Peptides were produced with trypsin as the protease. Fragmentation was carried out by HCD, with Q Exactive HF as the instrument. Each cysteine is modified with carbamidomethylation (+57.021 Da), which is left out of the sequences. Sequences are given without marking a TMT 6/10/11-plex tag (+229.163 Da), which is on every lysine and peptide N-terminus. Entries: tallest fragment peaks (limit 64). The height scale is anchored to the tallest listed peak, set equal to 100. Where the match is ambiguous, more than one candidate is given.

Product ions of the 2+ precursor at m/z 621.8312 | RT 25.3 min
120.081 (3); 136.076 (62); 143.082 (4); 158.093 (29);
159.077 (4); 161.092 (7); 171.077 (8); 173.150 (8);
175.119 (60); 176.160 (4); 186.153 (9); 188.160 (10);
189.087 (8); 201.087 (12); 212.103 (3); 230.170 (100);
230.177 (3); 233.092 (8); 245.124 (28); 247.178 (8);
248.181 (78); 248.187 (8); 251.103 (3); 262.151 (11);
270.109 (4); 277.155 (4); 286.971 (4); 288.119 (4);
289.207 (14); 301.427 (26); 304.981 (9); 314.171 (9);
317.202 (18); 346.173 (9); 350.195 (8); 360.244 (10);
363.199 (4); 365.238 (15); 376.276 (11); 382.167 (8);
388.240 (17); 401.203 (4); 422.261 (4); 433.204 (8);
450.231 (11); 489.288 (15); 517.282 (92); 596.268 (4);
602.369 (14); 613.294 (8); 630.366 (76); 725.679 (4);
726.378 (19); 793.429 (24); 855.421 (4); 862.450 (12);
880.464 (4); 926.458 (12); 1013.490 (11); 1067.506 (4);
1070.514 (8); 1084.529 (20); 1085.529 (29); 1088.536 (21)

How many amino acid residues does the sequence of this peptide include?
The peptide is 9 residues long.

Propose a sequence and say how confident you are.
SAELYSTSR
Certainty: very strong
Lower-ranked matches: none found

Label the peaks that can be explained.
[(175.119, "y1"), (262.151, "y2"), (363.199, "y3"), (450.231, "y4"), (613.294, "y5"), (726.378, "y6"), (855.421, "y7"), (926.458, "y8"), (317.202, "b1"), (388.240, "b2"), (517.282, "b3"), (630.366, "b4"), (793.429, "b5"), (880.464, "b6"), (158.093, "y1-NH3"), (245.124, "y2-NH3"), (346.173, "y3-NH3"), (433.204, "y4-NH3"), (596.268, "y5-NH3"), (862.450, "b6-H2O"), (289.207, "a1"), (360.244, "a2"), (489.288, "a3"), (602.369, "a4"), (161.092, "ST-CO internal"), (171.077, "ST-H2O internal"), (189.087, "ST internal"), (201.087, "AE internal"), (233.092, "YS-H2O internal"), (251.103, "YS internal"), (277.155, "LY internal"), (314.171, "AEL internal"), (136.076, "Y immonium"), (230.170, "intact tag")]

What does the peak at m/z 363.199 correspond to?
The ion at m/z 363.199 is y3, corresponding to the last 3 residues (TSR), charge 1+.

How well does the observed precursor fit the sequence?
We calculate m/z 621.8300, so the error is +1.9 ppm.